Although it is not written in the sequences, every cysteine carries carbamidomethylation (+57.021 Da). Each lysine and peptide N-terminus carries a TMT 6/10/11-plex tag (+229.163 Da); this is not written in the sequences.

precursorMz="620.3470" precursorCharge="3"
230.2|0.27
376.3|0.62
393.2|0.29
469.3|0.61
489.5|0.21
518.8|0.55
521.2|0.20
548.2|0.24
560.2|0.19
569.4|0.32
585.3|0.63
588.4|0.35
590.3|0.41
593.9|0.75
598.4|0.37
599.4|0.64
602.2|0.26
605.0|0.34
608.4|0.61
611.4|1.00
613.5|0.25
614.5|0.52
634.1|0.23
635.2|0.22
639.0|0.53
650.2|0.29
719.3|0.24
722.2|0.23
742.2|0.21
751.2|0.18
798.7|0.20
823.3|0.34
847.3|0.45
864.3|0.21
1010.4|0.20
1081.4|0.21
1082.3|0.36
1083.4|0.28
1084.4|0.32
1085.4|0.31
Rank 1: LLSEHQVTSSGDK
Probability correct: 99%
Alternatives: none
Chemical formula: C74[13C]8H137N19[15N]2O27
Theoretical neutral mass: 1858.0202 Da
Error: -0.5 ppm
Share of listed intensity explained: 25%
Bond coverage: 5 of 12
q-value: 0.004
Order not fixed by the main ion series: L1-Q6, G11-D12
What each peak is:
230.2|0.27 "unassigned"
376.3|0.62 "y1"
393.2|0.29 "unassigned"
469.3|0.61 "b6 2+"
489.5|0.21 "unassigned"
518.8|0.55 "b7 2+"
521.2|0.20 "unassigned"
548.2|0.24 "y3"
560.2|0.19 "unassigned"
569.4|0.32 "b8 2+"
585.3|0.63 "unassigned"
588.4|0.35 "unassigned"
590.3|0.41 "unassigned"
593.9|0.75 "unassigned"
598.4|0.37 "unassigned"
599.4|0.64 "unassigned"
602.2|0.26 "unassigned"
605.0|0.34 "unassigned"
608.4|0.61 "unassigned"
611.4|1.00 "unassigned"
613.5|0.25 "unassigned"
614.5|0.52 "p-H2O 3+"
634.1|0.23 "unassigned"
635.2|0.22 "unassigned"
639.0|0.53 "unassigned"
650.2|0.29 "unassigned"
719.3|0.24 "unassigned"
722.2|0.23 "y5"
742.2|0.21 "b12 2+"
751.2|0.18 "unassigned"
798.7|0.20 "unassigned"
823.3|0.34 "y6"
847.3|0.45 "unassigned"
864.3|0.21 "unassigned"
1010.4|0.20 "unassigned"
1081.4|0.21 "unassigned"
1082.3|0.36 "unassigned"
1083.4|0.28 "unassigned"
1084.4|0.32 "unassigned"
1085.4|0.31 "unassigned"

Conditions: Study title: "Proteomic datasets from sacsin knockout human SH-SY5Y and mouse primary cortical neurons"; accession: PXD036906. Source species: Mus musculus. Digestion of the proteins employed trypsin. The fragments were produced by CID. Expect fragment mass errors of up to 0.5 m/z.